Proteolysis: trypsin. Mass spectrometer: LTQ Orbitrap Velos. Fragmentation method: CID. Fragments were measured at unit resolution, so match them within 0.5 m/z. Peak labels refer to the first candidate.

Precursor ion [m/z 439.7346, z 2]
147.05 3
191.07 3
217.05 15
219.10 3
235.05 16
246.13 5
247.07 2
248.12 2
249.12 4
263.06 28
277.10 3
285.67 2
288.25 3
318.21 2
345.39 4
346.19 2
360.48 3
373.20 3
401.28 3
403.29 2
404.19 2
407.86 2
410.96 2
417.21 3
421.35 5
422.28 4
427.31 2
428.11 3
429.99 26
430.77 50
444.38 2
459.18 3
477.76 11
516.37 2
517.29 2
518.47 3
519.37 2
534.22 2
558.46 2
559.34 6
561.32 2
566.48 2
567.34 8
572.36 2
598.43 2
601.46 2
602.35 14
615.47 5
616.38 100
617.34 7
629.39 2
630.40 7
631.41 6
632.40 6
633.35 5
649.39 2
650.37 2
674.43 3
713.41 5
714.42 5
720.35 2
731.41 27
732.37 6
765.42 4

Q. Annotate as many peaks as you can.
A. y1 +K = 147.05, y3 +VV = 345.39, y5 +DV = 559.34, y6 +G = 616.38, y7 +D = 731.41, b2 +FD = 263.06, b5 +GDV = 534.22, b6 +V = 633.35, b7 +V = 732.37, y4-17 = 427.31, y7-18 = 713.41, b4-18 = 417.21, a2 = 235.05, parent-18^2 = 430.77, y6 isotope = 617.34

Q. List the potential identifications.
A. FDGDVVVK
Conf.: 99%